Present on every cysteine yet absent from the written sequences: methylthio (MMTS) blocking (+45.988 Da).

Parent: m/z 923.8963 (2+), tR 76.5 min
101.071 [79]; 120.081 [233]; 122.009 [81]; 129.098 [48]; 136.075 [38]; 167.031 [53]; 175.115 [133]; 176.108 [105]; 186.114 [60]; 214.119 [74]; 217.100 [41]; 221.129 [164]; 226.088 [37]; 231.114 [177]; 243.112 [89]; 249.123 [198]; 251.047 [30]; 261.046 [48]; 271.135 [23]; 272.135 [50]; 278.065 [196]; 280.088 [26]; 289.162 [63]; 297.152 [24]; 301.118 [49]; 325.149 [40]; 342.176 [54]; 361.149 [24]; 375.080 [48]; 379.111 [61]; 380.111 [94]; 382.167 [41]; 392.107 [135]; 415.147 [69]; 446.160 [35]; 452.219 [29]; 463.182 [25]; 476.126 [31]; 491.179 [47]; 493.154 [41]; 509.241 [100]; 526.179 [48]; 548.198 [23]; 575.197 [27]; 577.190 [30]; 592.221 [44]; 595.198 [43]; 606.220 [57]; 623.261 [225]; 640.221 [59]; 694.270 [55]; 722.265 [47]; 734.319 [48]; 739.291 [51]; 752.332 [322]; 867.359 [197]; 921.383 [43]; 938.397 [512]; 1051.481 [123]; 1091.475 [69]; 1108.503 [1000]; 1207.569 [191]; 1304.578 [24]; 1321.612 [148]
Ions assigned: imm(Q) (101.071), imm(F) (120.081), imm(Y) (136.075), internal NV (214.119), a2+ (221.129), b2-H2O+ (231.114), b2+ (249.123), y2-NH3+ (272.135), internal CQ (278.065), y2+ (289.162), internal QNV (342.176), internal TCQ (379.111), b3-H2O+ (380.111), internal CQN (392.107), internal TCQN (493.154), y4+ (509.241), b4+ (526.179), b5+ (640.221), b6-NH3+ (722.265), y6-H2O+ (734.319), b6+ (739.291), y6+ (752.332), y7+ (867.359), y8+ (938.397), y9+ (1051.481), y10-NH3+ (1091.475), y10+ (1108.503), y11+ (1207.569), y12-NH3+ (1304.578), y12+ (1321.612)
Top candidate: FTCQNVGIADENGYNR [firm]
Precursor mass error: +0.3 ppm | Cleavages seen: 10 of 15 | Residues the ladder does not order: F1-T2, C3-Q4, E11-N12, G13-Y14, N15-R16

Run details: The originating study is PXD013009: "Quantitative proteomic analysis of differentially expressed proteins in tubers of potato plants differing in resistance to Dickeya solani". Biological source: Solanum tuberosum. Experimental condition: material: tuber tissue. Enzyme used for proteolysis: trypsin. Spectra were acquired on Q Exactive.